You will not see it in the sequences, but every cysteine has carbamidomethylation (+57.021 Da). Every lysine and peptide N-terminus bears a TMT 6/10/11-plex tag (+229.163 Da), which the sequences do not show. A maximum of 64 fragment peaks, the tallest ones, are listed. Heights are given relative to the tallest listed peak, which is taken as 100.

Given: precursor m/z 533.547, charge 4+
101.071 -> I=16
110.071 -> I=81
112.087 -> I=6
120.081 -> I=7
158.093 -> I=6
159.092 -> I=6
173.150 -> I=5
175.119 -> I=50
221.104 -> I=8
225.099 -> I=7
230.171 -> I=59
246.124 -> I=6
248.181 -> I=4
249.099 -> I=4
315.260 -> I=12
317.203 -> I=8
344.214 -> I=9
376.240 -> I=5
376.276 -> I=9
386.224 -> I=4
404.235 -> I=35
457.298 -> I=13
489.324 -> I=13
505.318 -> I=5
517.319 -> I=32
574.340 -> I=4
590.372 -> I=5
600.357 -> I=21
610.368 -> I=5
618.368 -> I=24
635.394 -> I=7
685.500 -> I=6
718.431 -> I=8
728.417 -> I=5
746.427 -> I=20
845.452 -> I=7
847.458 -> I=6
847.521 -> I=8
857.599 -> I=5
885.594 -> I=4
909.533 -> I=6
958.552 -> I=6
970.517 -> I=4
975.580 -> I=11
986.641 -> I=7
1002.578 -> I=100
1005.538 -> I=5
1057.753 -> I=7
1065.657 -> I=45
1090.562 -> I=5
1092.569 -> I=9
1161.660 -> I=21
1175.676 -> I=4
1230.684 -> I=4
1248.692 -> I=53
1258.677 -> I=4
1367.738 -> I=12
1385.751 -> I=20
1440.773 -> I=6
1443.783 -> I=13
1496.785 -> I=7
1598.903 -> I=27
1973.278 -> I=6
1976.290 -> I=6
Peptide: SSLTQHSWQSLKDR
Estimated probability: 0.99
Modifications: only the fixed ones
From protein: Telomeric repeat-binding factor 2-interacting protein 1 (TERF2IP, Q9NYB0)
Residues: 170-183
Explained peaks:
ion	m/z
Q immonium	101.071
H immonium	110.071
R-NH3 immonium	112.087
y1-NH3+	158.093
W immonium	159.092
y1+	175.119
HS internal	225.099
cleaved tag	230.171
b1+	317.203
a2+	376.240
b2-H2O+	386.224
b2+	404.235
a3+	489.324
b3+	517.319
a4+	590.372
b4-H2O+	600.357
b4+	618.368
a5+	718.431
b5-H2O+	728.417
b5+	746.427
y5+	847.521
y6-NH3+	958.552
b7+	970.517
y6+	975.580
y7+	1161.660
y8-H2O+	1230.684
y8+	1248.692
y9-H2O+	1367.738
y9+	1385.751
y10-NH3+	1496.785

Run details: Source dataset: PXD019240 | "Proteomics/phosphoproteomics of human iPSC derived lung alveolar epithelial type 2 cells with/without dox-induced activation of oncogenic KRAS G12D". Organism: Homo sapiens. Sample details: strain: iPSC line with NKX2-1 GFP and SFTPC tdTomato reporters; material: iPSC-derived alveolar epithelial type 2 cells; genotype: doxycycline-inducible KRAS G12D in AAVS1; extract: whole proteome; tmt mix: doxycycline vs vehicle. The digest was prepared with trypsin. Measurements were performed with Q Exactive HF-X as the instrument. The software merged each recognised isotope cluster into one peak at charge 1.